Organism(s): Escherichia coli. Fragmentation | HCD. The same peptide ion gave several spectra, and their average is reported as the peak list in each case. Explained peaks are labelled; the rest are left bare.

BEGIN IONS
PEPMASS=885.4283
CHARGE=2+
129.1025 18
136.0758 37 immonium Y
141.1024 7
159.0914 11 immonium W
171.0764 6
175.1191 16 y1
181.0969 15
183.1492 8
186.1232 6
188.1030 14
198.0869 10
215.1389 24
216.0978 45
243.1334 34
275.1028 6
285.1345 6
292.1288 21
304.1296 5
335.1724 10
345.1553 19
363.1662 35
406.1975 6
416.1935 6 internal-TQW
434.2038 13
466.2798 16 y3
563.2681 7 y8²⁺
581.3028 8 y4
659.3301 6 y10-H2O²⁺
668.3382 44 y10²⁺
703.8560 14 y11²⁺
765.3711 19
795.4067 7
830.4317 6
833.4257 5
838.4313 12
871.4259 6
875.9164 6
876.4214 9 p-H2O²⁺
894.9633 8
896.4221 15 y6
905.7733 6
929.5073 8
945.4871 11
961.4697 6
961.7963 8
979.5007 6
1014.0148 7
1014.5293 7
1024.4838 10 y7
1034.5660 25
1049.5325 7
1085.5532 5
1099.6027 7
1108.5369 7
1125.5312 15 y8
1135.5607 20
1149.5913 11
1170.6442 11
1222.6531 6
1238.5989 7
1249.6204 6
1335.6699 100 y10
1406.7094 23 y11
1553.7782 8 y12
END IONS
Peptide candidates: {"N[Deamidated]TFAPLTQWEDKYR": 0.99}
Chemical formula: C81H116N20O25; Bonds covered: 9 of 13; Taxon: Escherichia coli; Residues whose order the peaks leave open: N1-T2, P5-L6, W9-E10, K12-Y13